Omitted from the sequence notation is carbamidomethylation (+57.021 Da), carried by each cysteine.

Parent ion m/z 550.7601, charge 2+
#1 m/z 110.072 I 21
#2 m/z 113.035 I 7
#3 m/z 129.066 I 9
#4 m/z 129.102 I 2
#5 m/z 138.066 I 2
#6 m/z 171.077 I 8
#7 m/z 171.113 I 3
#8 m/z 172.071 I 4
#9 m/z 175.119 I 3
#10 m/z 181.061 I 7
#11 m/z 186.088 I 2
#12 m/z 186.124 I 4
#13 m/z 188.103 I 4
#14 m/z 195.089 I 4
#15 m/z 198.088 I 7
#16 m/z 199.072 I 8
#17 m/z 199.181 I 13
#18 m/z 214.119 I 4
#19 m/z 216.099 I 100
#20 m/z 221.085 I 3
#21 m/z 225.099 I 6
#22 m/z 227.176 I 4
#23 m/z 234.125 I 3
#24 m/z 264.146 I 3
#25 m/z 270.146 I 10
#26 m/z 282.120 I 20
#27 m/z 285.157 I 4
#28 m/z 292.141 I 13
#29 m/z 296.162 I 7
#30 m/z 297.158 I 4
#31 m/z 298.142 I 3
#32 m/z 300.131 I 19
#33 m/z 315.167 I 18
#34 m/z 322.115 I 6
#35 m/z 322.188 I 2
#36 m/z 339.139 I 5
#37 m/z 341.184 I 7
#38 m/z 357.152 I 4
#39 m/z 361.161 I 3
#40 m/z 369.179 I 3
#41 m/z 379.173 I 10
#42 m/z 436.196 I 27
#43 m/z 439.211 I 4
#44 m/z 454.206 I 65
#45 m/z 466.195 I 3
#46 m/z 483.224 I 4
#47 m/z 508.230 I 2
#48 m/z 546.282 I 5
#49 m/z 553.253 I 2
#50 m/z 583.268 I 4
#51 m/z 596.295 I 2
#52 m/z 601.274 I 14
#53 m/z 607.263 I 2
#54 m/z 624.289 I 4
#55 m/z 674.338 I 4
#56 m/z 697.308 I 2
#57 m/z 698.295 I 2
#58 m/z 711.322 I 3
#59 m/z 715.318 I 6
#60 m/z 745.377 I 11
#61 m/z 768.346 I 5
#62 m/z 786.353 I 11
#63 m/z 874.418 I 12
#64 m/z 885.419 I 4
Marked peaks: {"y3 +HSG": 300.131, "y4 +G": 357.152, "y5 +P": 454.206, "y6 +F": 601.274, "y7 +N": 715.318, "y8 +A": 786.353, "y9 +V": 885.419, "b2 +TN": 216.099, "b3 +V": 315.167, "y3-H2O": 282.120, "y4-H2O": 339.139, "y5-H2O": 436.196, "y6-H2O": 583.268, "y7-H2O": 697.308, "y7-NH3": 698.295, "y8-H2O": 768.346, "b2-H2O": 198.088, "b2-NH3": 199.072, "b3-H2O": 297.158, "b3-NH3": 298.142, "b4-NH3": 369.179, "b5-NH3": 483.224, "a2": 188.103, "int. VA": 171.113, "int. AN": 186.088, "int. NV-CO": 186.124, "int. GH": 195.089, "int. NV": 214.119, "int. HS": 225.099, "int. NVA": 285.157, "int. PGH": 292.141, "int. PGHS": 379.173, "int. FPGH": 439.211, "immonium H": 110.072}
Plausible peptides:
1. TNVANFPGHSG (firm, 99%)
Formula: C47H69N15O16
Theoretical neutral mass: 1099.5047 Da
Bond coverage: 7 of 10
Residues the ladder does not order: T1-N2, H9-G11

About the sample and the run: Biological source: Homo sapiens. The data were collected using HCD fragmentation.